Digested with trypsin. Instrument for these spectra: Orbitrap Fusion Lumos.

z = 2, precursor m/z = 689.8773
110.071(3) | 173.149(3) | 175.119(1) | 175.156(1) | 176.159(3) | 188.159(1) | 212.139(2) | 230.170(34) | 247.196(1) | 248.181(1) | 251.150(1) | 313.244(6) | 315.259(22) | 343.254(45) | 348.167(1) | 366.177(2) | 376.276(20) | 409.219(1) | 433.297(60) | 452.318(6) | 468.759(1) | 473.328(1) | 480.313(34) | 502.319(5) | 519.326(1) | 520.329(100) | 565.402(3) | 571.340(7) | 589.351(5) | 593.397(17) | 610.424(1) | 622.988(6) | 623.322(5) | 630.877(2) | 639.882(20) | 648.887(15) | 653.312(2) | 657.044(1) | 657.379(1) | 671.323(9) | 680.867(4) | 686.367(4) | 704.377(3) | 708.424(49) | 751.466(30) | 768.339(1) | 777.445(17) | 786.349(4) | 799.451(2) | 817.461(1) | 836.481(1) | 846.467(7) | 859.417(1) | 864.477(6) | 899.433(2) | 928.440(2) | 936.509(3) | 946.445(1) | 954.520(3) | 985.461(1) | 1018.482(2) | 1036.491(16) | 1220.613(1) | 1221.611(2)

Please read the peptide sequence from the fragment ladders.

With m/z 689.8773 and charge 2+, the precursor has a neutral mass of 1377.740 Da.

y ladder, read from the C-terminal end, beginning with water plus a proton (19.018):
y1 376.276: +357.258 = K(+229.16)
y2 433.297: +57.021 = G
y3 520.329: +87.032 = S
y4 671.323: +150.994 = C(+47.98)
y5 786.349: +115.026 = D
y6 899.433: +113.084 = L/I
y7 1036.491: +137.058 = H
From the last y ion up to MH+: 342.26 = L/I with the terminal +229.16

For the b series, read from the N-terminus and start from a proton (1.007):
b1 343.254: +342.247 = L/I with the terminal +229.16
b2 480.313: +137.059 = H
b3 593.397: +113.084 = L/I
b4 708.424: +115.027 = D
b5 859.417: +150.993 = C(+47.98)
b6 946.445: +87.028 = S
From the final b ion to the whole peptide (MH+ minus water): 414.29 = a gap consistent with G + K(+229.16)

Match: [TMT6plex]-IHLDC[Trioxidation]SGK[TMT6plex], calculated mass 1377.733 Da. These steps cannot tell L from I.

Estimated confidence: 90%
Matched peaks: 520.329 [y_3]; 433.297 [y_2]; 708.424 [b_4]; 343.254 [b_1]; 230.170 [cleaved tag]; 480.313 [b_2]; 315.259 [a_1]; 376.276 [y_1]; 593.397 [b_3]; 1036.491 [y_7]; 671.323 [y_4]; 452.318 [a_2]; 502.319 [y_3-H2O]; 680.867 [precursor-H2O^2+]; 786.349 [y_5]; 565.402 [a_3]; 110.071 [immonium H]; 899.433 [y_6]; 366.177 [internal HLD]; 1018.482 [y_7-H2O]; 653.312 [y_4-H2O]; 928.440 [b_6-H2O]; 859.417 [b_5]; 985.461 [b_7-H2O]; 251.150 [internal HL]; 768.339 [y_5-H2O]; 946.445 [b_6]